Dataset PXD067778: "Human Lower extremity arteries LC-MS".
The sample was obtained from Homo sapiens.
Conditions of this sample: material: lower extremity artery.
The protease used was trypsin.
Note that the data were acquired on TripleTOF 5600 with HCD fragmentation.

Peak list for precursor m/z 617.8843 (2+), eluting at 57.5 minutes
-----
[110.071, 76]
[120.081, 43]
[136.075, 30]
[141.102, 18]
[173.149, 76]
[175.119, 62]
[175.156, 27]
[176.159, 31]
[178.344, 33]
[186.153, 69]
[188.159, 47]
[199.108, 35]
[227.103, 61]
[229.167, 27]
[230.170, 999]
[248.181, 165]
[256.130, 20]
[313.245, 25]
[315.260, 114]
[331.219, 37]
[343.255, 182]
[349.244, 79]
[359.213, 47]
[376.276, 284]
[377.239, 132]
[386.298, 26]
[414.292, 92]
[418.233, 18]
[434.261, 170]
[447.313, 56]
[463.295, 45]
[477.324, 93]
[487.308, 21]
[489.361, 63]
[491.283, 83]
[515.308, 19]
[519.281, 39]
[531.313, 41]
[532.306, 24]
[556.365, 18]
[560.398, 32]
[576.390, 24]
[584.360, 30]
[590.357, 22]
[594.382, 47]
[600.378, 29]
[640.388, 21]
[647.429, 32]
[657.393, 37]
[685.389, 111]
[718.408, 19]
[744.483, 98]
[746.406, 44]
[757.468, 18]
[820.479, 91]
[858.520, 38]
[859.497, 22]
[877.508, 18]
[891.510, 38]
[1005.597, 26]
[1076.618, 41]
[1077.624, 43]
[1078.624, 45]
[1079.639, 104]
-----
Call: (tmt)-FNPSALK(tmt)
Match confidence: 99%
Modifications: a TMT 6/10/11-plex tag on the N-terminus and a TMT 6/10/11-plex tag on K7 | Formula: C52[13C]8H97N11[15N]2O14 | Monoisotopic mass: 1233.7487 Da | Mass error: +4.3 ppm | Backbone bonds with an ion: 6 of 6 | Measured neutral mass: 1233.754 Da | Residues whose order the peaks leave open: none
Assignments:
  230.170 cleaved tag
  376.276 y_1
  377.239 b_1
  744.483 y_5
  491.283 b_2
  349.244 a_1
  489.361 y_2
  746.406 b_5
  120.081 immonium F
  858.520 y_6
  560.398 y_3
  647.429 y_4
  859.497 b_6
  256.130 int. PSA
  718.408 a_5